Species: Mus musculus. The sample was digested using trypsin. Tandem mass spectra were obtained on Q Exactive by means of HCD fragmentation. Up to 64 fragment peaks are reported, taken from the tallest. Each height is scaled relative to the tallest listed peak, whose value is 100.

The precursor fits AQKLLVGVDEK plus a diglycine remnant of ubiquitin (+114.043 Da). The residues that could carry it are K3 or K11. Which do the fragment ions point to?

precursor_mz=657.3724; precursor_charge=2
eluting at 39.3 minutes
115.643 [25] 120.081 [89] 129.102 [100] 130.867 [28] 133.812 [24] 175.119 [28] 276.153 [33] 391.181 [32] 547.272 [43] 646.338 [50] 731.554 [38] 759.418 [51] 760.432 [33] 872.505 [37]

Take y5 at 547.272, y6 at 646.338 and y7 at 759.418: this evidence fits K3 and not K11. Modified at K3: AQK[+114.0429]LLVGVDEK.

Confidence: firm, 99%
Labelled peaks: 129.10 is y1-18, 276.15 is y2, 391.18 is y3, 547.27 is y5, 646.34 is y6, 759.42 is y7, 872.51 is y8